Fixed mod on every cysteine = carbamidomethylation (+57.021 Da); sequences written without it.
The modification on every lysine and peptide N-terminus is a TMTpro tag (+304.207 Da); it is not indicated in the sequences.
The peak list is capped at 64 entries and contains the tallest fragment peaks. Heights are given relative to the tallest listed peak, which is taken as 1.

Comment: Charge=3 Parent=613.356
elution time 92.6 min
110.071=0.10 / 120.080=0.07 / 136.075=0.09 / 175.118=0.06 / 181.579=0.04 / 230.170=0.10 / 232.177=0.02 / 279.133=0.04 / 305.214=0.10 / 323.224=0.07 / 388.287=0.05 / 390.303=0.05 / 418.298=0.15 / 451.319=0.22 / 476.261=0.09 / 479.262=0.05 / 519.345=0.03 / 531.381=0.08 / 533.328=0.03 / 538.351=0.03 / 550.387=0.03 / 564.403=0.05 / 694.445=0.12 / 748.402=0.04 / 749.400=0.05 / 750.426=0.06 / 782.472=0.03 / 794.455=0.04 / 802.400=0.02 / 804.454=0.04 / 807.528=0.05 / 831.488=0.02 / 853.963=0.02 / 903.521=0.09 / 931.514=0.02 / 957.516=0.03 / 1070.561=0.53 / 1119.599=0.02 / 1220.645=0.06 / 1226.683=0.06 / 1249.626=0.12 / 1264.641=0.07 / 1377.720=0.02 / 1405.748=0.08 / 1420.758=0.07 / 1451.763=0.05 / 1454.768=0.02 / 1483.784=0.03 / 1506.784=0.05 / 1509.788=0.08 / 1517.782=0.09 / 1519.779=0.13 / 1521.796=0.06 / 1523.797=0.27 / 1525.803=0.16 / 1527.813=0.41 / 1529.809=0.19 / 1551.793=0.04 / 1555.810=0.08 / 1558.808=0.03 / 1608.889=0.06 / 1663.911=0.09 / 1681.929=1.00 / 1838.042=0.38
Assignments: y1 +K at 451.32 | y2 +S at 538.35 | y4 +PF at 782.47 | y7 +SE(na)V at 1119.60 | y8 +T at 1220.65 | y10 +TV at 1420.76 | b1 +I at 418.30 | b2 +T at 519.35 | b6 at 957.52 | a1 at 390.30 | parent at 1838.04 | imm F at 120.08 | tag ion at 305.21
Candidate: ITVTSEVPFSK + a sodium ion in place of a proton (+21.982 Da) (site open) [about even]

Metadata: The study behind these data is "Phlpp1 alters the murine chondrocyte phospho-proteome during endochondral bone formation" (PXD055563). Organism: Mus musculus. Recorded for this sample: material: chondrocytes; extract: total protein (unenriched); fraction: 01. Digestion was done with trypsin. Run on Orbitrap Fusion Lumos.